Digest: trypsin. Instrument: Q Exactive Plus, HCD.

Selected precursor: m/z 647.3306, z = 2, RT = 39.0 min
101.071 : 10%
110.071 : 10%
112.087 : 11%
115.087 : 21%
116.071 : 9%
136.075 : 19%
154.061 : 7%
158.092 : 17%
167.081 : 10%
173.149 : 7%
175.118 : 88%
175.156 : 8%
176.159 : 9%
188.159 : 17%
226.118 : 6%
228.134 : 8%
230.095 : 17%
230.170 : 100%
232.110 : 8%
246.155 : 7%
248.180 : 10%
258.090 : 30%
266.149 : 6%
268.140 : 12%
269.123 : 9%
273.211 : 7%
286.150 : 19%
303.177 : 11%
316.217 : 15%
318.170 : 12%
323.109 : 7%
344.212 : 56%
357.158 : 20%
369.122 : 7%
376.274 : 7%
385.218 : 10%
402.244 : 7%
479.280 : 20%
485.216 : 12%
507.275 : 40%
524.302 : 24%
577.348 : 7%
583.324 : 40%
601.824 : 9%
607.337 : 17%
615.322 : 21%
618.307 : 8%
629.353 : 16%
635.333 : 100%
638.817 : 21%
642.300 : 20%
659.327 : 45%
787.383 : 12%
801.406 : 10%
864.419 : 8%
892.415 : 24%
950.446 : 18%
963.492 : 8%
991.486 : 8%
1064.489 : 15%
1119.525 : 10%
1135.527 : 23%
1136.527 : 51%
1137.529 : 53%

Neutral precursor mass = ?
1292.647 Da, obtained as 2 × (m/z − 1.00728).

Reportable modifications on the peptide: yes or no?
Yes. Present: a TMT 6/10/11-plex tag on the N-terminus and carbamidomethylation on C5.

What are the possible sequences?
[+229.1629]-NYQPC[+57.0215]VQR - 99%

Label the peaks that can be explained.
* 101.071 = Q immonium
* 112.087 = R-NH3 immonium
* 136.075 = Y immonium
* 158.092 = y1-NH3
* 175.118 = y1
* 226.118 = int QP
* 228.134 = int VQ
* 230.095 = int PC[+57.0215]-CO
* 230.170 = whole tag
* 258.090 = int PC[+57.0215]
* 286.150 = y2-NH3
* 303.177 = y2
* 316.217 = a1
* 344.212 = b1
* 357.158 = int PC[+57.0215]V
* 385.218 = y3-NH3
* 402.244 = y3
* 479.280 = a2
* 485.216 = int QPC[+57.0215]V
* 507.275 = b2
* 607.337 = a3
* 618.307 = b3-NH3
* 635.333 = b3
* 638.817 = p-NH3++
* 642.300 = y5-NH3
* 659.327 = y5
* 787.383 = y6
* 864.419 = a5
* 892.415 = b5
* 950.446 = y7
* 963.492 = a6
* 991.486 = b6

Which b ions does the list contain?
b1, b2, b3, b5 and b6.